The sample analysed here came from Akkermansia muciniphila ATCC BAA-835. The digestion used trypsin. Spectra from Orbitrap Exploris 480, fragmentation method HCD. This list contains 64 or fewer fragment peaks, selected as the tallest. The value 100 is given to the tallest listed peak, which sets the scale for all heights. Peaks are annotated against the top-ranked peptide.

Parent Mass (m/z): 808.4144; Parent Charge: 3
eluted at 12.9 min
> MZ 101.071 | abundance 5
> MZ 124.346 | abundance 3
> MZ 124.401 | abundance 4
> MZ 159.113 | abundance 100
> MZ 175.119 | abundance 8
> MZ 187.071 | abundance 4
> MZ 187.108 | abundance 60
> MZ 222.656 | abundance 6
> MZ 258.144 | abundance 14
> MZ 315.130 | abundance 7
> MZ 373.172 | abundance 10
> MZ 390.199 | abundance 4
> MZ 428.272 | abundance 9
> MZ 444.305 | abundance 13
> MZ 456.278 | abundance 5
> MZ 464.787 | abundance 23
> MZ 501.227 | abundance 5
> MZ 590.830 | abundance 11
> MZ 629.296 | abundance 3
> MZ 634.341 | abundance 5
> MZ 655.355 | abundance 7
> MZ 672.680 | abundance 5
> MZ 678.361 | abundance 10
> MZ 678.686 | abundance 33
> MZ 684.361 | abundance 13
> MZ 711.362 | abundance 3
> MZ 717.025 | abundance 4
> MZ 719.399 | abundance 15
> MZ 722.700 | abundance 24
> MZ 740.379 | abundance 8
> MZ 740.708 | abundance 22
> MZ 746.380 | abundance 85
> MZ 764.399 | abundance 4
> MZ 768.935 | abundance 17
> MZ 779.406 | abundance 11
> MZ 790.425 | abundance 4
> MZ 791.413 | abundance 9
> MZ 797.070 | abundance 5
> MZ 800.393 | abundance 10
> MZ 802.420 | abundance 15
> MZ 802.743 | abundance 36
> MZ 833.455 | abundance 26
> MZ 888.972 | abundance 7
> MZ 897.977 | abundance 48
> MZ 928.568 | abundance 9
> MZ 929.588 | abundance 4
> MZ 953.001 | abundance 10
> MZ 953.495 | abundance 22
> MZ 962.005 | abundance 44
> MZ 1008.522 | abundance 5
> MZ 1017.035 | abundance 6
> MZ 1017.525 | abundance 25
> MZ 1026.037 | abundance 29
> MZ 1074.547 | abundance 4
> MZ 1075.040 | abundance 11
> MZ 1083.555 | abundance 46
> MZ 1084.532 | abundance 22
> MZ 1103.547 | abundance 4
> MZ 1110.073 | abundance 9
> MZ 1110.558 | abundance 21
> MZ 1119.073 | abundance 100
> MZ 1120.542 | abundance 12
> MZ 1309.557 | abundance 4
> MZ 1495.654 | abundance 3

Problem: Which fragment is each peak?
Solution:
175.12,y1 +R
444.31,y3 +RL
222.66,y3^2
928.57,y7
464.79,y7^2
590.83,y9^2 +HD
655.36,y10^2 +E
719.40,y11^2 +K
768.94,y12^2 +V
833.46,y13^2 +E
897.98,y14^2 +E
962.01,y15^2 +Q
1026.04,y16^2 +Q
1083.56,y17^2 +D
722.70,y17^3
1119.07,y18^2 +A
746.38,y18^3
779.41,y19^3 +V
187.11,b2 +SV
258.14,b3 +A
373.17,b4 +D
501.23,b5 +Q
1495.65,b13
456.28,y7-NH3^2
888.97,y14-H2O^2
953.00,y15-H2O^2
953.50,y15-NH3^2
1017.04,y16-H2O^2
1017.53,y16-NH3^2
1074.55,y17-H2O^2
1075.04,y17-NH3^2
1110.56,y18-NH3^2
159.11,a2
802.74,precursor-NH3^3
187.07,internal AD
315.13,internal ADQ
101.07,immonium Q

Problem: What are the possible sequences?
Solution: SVADQQEEVKEHDQKIDRLR - 99%